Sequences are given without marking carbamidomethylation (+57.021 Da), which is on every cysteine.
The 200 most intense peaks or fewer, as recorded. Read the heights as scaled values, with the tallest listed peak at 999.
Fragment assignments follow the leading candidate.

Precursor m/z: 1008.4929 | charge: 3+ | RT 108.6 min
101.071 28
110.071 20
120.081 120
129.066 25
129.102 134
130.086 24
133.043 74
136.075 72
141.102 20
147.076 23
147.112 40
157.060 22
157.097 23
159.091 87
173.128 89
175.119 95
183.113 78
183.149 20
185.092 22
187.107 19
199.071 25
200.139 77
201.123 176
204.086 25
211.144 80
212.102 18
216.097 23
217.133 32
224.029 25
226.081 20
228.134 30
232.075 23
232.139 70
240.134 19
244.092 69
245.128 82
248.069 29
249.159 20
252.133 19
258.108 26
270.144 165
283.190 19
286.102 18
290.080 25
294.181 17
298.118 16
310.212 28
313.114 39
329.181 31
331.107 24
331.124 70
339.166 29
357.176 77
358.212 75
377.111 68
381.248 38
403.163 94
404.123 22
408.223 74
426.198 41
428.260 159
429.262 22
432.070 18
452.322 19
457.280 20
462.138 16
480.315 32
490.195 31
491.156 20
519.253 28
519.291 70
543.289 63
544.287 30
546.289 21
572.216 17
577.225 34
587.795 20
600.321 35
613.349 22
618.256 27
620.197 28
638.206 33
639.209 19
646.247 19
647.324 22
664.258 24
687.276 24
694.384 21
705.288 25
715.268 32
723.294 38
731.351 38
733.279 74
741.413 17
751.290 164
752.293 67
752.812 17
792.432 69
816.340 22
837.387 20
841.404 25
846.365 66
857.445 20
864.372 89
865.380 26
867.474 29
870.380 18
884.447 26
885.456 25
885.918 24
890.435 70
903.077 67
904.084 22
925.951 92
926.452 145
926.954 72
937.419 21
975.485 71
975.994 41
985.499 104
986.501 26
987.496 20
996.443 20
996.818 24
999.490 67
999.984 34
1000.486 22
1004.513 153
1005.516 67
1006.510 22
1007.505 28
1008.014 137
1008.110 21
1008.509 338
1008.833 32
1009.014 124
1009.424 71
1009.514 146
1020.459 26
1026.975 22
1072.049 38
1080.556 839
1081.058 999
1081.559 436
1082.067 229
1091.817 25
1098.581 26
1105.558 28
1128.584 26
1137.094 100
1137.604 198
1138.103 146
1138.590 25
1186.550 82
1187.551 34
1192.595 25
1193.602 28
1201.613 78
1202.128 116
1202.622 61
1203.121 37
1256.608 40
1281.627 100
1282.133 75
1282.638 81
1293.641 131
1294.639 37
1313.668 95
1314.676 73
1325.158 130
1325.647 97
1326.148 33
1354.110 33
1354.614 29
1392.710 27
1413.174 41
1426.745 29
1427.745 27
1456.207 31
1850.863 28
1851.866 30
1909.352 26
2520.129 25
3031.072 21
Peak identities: y1 at 147.11, y2 at 294.18, y3 at 408.22, y6 at 792.43, y8 at 1004.51, y9 at 1105.56, y10 at 1192.60, y11 at 1293.64, y11²⁺ at 647.32, y12 at 1392.71, y15²⁺ at 890.44, y16²⁺ at 925.95, y17²⁺ at 975.49, y19²⁺ at 1080.56, y20²⁺ at 1137.09, y21²⁺ at 1201.61, y22²⁺ at 1281.63, y23²⁺ at 1325.16, b2 at 201.12, b7 at 751.29, b8 at 864.37, y1-H2O at 129.10, y1-NH3 at 130.09, y4-NH3 at 519.25, y10-H2O²⁺ at 587.80, y19-NH3²⁺ at 1072.05, y20-NH3²⁺ at 1128.58, b2-H2O at 183.11, b3-H2O at 270.14, b4-H2O at 357.18, b7-H2O at 733.28, b8-H2O at 846.37, a2 at 173.13, a7 at 723.29, int(LP-CO) at 183.15, int(QV-CO) at 200.14, int(LP) at 211.14, int(QV) at 228.13, int(SC) at 248.07, int(CE) at 290.08, int(PLV) at 310.21, int(QVT) at 329.18, int(SCE) at 377.11, int(PLVA) at 381.25, int(CEL) at 403.16, int(PLVAV) at 480.32, int(SCEL) at 490.20, immonium Q at 101.07, immonium F at 120.08, immonium C(cam) at 133.04, b7 13C at 752.29, b8 13C at 865.38, y16²⁺ 13C at 926.45, y16²⁺ 13C2 at 926.95, y17²⁺ 13C at 975.99, y8 13C at 1005.52, y19²⁺ 13C at 1081.06, y19²⁺ 13C2 at 1081.56, y19²⁺ 13C3 at 1082.07, y20²⁺ 13C at 1137.60, y20²⁺ 13C2 at 1138.10, y10 13C at 1193.60, y22²⁺ 13C at 1282.13, y22²⁺ 13C2 at 1282.64, y11 13C at 1294.64
ID: ISSSSCELPLVAVCQVTSTPDKQQNFK
P(correct): 0.90
Modified residues: only the fixed ones
Formula: C128H211N35O45S2
Precursor mass error: -5.7 ppm
Source protein: Deaminated glutathione amidase (NIT1, Q86X76)
Protein positions: 39-65
Measured neutral mass: 3022.457 Da

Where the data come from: The sample originates from Homo sapiens. Conditions of this sample: method: strong cation exchange fractionation; extract: strong cation exchange peptide fraction; fraction: SCX fraction 4. Fragmentation technique: HCD.